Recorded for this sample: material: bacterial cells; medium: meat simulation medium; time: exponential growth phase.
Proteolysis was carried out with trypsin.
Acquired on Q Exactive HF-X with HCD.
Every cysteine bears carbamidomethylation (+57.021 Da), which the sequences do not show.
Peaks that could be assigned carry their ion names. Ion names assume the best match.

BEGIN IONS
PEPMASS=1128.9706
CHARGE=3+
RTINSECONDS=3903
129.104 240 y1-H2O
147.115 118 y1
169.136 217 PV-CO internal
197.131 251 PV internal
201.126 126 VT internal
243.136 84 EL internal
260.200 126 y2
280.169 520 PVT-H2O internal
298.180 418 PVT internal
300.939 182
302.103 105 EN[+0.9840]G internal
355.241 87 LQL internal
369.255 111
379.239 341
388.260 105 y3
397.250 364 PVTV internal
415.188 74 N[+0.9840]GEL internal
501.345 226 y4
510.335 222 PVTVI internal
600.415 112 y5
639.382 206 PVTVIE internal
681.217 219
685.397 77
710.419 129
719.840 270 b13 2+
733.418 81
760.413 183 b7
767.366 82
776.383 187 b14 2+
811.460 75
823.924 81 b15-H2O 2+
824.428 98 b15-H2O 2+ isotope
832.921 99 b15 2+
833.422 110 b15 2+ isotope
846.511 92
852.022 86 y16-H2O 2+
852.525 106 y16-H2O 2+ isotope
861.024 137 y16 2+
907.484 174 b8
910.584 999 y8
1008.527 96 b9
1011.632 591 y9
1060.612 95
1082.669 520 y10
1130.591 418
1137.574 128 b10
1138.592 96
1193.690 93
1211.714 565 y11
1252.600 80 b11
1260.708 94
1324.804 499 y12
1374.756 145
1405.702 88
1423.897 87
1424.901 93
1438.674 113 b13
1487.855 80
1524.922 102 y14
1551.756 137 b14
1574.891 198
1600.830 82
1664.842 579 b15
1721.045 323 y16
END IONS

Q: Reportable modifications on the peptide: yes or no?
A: Yes, oxidation on M4 and deamidation on N11.

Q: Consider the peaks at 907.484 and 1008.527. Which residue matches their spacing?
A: Subtraction gives 101.043, which matches the residue mass of threonine (T) (101.048).

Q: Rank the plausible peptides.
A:
- KVGM[+15.9949]TQVFTEN[+0.9840]GELIPVTVIEATPNVVLQLK [98%]

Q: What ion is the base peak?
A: At m/z 910.584: y8, corresponding to the last 8 residues (PNVVLQLK), charge 1+.

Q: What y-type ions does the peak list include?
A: y1, y2, y3, y4, y5, y8, y9, y10, y11, y12, y14 and y16.